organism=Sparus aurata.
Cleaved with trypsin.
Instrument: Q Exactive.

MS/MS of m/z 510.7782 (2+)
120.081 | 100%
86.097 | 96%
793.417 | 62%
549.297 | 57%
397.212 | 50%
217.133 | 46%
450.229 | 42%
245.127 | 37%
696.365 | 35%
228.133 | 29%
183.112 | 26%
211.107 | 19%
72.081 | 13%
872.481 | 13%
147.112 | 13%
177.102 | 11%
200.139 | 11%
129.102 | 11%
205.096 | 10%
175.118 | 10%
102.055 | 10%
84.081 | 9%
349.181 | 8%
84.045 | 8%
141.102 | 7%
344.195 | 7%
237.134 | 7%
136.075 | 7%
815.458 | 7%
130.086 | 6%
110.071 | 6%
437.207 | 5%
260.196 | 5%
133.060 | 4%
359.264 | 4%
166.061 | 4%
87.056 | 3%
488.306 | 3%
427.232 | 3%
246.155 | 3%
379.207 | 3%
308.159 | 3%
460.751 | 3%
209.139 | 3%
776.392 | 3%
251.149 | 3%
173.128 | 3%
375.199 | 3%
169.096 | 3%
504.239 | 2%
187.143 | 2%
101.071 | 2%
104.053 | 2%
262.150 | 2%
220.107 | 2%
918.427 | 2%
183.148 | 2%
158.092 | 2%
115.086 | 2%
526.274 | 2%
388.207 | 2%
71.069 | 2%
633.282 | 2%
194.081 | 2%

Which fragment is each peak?
imm(V) 72.081
imm(L/I) 86.097
imm(N) 87.056
imm(F) 120.081
y1-NH3 158.092
y1 175.118
a2 200.139
b2-NH3 211.107
int PF-CO 217.133
b2 228.133
int PF 245.127
y2 262.150
b3-NH3 308.159
int PFV 344.195
y3 349.181
y7-H2O++ 388.207
y7++ 397.212
y4 450.229
y5 549.297
y6 696.365
y7-NH3 776.392
y7 793.417

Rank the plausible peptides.
LNPFVTSSR
Match probability: 0.99
Other contenders: n/a

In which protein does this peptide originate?
Ribosomal protein L26 (RPL26L1, A0A671Z3D6), residues 3 to 11.

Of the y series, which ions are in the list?
y1, y2, y3, y4, y5, y6 and y7.

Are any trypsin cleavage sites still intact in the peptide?
None.